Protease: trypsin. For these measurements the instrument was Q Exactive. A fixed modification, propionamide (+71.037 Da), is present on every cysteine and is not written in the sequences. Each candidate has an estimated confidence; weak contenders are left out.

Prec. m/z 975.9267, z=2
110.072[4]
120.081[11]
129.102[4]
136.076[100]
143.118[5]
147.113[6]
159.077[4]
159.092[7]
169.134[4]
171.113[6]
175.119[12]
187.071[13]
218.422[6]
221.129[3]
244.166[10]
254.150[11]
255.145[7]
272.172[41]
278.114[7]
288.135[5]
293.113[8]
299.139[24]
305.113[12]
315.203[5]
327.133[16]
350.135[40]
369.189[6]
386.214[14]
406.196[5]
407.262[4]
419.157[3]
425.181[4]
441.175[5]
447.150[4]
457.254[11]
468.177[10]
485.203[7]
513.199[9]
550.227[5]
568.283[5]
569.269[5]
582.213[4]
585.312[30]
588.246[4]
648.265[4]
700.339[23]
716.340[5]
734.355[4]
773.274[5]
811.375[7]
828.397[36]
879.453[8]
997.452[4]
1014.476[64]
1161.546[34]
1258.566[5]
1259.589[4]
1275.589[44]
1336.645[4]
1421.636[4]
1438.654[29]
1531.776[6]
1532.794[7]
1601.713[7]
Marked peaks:
- 175.119: y1 +R
- 272.172: y2 +P
- 386.214: y3 +N
- 457.254: y4 +A
- 585.312: y5 +Q
- 700.339: y6 +D
- 828.397: y7 +Q
- 1014.476: y8 +W
- 1161.546: y9 +F
- 1275.589: y10 +N
- 1438.654: y11 +Y
- 1601.713: y12 +Y
- 187.071: b2 +GE
- 350.135: b3 +Y
- 513.199: b4 +Y
- 255.145: y2-NH3
- 369.189: y3-NH3
- 568.283: y5-NH3
- 811.375: y7-NH3
- 997.452: y8-NH3
- 1258.566: y10-NH3
- 1421.636: y11-NH3
- 773.274: b6-NH3
- 159.077: a2
- 485.203: a4
- 278.114: YN internal
- 293.113: EY internal
- 299.139: YY-CO internal
- 327.133: YY internal
- 425.181: YNF internal
- 441.175: YYN internal
- 588.246: YYNF internal
- 120.081: immonium F
- 136.076: immonium Y
- 159.092: immonium W
Match: GEYYYNFWQDQANPR (99%)
Formula: C90H115N23O27
Monoisotopic mass: 1949.8333 Da
Mass error: +2.9 ppm
Intensity explained: 80%
Neutral mass: 1949.839 Da
Residues whose order the peaks leave open: G1-E2